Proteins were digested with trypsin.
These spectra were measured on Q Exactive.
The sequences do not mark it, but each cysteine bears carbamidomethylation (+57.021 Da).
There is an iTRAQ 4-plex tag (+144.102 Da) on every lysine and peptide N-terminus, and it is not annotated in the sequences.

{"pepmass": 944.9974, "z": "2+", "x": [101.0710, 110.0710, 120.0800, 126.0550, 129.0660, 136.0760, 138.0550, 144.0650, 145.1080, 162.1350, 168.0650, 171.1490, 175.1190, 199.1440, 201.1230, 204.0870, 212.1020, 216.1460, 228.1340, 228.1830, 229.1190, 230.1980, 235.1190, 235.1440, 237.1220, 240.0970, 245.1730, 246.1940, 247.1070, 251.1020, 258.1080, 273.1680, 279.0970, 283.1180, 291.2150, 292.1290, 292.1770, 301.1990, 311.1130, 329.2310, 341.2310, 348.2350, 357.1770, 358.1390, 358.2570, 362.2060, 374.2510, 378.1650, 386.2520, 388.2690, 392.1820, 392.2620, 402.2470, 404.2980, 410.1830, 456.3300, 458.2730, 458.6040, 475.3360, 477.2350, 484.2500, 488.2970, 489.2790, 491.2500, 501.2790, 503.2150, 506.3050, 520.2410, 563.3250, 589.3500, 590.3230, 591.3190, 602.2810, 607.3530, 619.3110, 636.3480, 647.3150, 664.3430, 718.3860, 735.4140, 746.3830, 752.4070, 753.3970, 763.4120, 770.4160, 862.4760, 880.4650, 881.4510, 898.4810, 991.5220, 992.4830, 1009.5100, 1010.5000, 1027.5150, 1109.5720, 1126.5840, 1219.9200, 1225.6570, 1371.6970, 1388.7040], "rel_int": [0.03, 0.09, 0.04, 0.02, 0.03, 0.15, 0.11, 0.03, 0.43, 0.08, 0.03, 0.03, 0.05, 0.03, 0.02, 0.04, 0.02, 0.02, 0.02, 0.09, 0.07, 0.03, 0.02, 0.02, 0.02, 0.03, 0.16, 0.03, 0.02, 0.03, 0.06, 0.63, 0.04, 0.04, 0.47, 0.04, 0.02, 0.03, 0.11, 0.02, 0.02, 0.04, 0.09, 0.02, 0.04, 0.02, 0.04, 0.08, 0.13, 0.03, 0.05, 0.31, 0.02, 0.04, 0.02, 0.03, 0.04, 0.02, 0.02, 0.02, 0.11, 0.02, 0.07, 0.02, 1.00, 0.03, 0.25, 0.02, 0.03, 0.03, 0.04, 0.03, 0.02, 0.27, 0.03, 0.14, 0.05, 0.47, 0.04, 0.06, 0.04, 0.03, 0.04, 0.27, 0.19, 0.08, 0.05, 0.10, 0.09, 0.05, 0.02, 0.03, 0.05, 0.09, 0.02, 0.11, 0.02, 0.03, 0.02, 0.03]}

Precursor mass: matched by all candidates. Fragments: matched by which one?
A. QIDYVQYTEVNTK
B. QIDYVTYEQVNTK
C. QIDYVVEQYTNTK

C
Matched b and y fragment ions: 11 for A, 13 for B and 16 for C.

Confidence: firm, 99%
Annotation: immonium Q 101.0710 | immonium Y 136.0760 | whole tag 145.1080 | VV-CO internal 171.1490 | VV internal 199.1440 | ID-CO internal 201.1230 | ID internal 229.1190 | EQ-H2O internal 240.0970 | a1 245.1730 | DY-CO internal 251.1020 | EQ internal 258.1080 | b1 273.1680 | DY internal 279.0970 | y1 291.2150 | QY internal 292.1290 | VEQ internal 357.1770 | a2 358.2570 | YVV internal 362.2060 | y2-H2O 374.2510 | DYV internal 378.1650 | b2 386.2520 | IDY internal 392.1820 | y2 392.2620 | DYVV internal 477.2350 | b3-NH3 484.2500 | y3-H2O 488.2970 | y3-NH3 489.2790 | IDYV internal 491.2500 | b3 501.2790 | y3 506.3050 | VEQY internal 520.2410 | y4-NH3 590.3230 | y4 607.3530 | a4 636.3480 | b4-NH3 647.3150 | b4 664.3430 | a5 735.4140 | b5-NH3 746.3830 | y5-H2O 752.4070 | y5-NH3 753.3970 | b5 763.4120 | y5 770.4160 | b6 862.4760 | y6-H2O 880.4650 | y6-NH3 881.4510 | y6 898.4810 | b7 991.5220 | y7-H2O 1009.5100 | y7-NH3 1010.5000 | y7 1027.5150 | y8 1126.5840 | y9 1225.6570 | y10-NH3 1371.6970